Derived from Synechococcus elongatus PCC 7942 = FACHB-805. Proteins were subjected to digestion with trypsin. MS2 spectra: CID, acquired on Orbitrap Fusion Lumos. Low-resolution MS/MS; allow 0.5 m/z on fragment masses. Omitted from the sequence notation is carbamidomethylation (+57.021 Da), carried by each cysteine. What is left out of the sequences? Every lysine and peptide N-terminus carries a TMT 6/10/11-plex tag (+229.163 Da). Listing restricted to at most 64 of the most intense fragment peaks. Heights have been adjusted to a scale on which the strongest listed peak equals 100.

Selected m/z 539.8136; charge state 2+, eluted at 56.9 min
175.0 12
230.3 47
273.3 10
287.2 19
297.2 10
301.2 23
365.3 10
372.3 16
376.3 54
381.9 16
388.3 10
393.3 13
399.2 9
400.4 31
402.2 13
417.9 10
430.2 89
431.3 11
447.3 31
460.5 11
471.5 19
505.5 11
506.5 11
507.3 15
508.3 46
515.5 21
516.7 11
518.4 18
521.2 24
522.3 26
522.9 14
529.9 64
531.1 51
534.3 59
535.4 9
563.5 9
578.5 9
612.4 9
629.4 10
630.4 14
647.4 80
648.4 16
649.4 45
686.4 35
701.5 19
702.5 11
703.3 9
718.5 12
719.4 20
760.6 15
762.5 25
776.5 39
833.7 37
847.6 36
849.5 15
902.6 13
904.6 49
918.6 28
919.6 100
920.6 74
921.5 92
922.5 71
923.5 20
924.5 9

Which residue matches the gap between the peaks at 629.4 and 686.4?
Peak-to-peak difference 57.0; matches glycine (G), residue mass 57.0.

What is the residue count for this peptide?
8 residues long.

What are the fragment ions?
  175.0 y1 +R
  430.2 y4 +IAA
  629.4 y6 +QA
  686.4 y7 +G
  393.3 b1 +Y
  578.5 b3 +GQ
  649.4 b4 +A
  762.5 b5 +I
  833.7 b6 +A
  904.6 b7 +A
  612.4 y6-NH3
  365.3 a1
  431.3 y4 13C

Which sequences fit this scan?
1) YGQAIAAR (99%)

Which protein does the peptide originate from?
Aminotransferase (Synpcc7942_2258, Q31KY1), residues 290 to 297.

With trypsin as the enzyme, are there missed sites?
The peptide contains none.

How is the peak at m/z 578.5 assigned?
The annotation at m/z 578.5 is b3, which stands for the first 3 residues (YGQ), charge 1+.